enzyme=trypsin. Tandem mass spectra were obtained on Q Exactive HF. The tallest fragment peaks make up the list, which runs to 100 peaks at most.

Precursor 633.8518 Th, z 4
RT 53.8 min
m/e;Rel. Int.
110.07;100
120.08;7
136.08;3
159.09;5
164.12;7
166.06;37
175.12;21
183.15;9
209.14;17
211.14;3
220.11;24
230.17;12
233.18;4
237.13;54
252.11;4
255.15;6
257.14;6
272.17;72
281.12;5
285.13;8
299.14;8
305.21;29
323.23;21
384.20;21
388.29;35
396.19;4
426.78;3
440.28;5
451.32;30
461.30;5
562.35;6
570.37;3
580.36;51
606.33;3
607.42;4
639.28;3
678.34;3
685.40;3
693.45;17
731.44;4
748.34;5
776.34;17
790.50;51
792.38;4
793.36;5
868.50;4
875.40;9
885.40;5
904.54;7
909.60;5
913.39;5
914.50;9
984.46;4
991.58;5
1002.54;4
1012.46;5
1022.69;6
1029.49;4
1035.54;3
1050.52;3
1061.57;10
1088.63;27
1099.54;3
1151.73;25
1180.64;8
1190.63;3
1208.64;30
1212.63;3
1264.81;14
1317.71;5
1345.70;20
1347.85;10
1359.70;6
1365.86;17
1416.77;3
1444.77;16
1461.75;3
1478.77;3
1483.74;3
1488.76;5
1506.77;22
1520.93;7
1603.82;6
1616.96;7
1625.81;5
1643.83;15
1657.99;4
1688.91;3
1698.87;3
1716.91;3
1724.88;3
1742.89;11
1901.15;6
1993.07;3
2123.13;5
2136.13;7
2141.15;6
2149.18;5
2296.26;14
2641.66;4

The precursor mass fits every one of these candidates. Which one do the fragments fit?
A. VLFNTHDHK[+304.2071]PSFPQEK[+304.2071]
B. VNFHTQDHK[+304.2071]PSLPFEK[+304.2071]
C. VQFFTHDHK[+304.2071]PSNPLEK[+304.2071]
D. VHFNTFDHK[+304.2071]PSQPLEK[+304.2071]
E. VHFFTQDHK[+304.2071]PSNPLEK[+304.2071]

E = VHFFTQDHK[+304.2071]PSNPLEK[+304.2071].

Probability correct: 99%
Fragment matches:
  451.32 y1
  580.36 y2
  693.45 y3
  790.50 y4
  904.54 y5
  991.58 y6
  1088.63 y7
  1520.93 y8
  1657.99 y9
  2149.18 y13
  2296.26 y14
  237.13 b2
  384.20 b3
  875.40 b7
  1012.46 b8
  1444.77 b9
  1742.89 b12
  562.35 y2-H2O
  1724.88 b12-H2O
  209.14 a2
  984.46 a8
  1416.77 a9
  183.15 int. PL-CO
  211.14 int. PL
  257.14 int. HF-CO
  281.12 int. PSN-H2O
  285.13 int. HF
  299.14 int. PSN
  396.19 int. FFT
  570.37 int. HK[+304.2071]
  685.40 int. DHK[+304.2071]
  731.44 int. K[+304.2071]PSN
  110.07 imm. H
  120.08 imm. F
  305.21 tag ion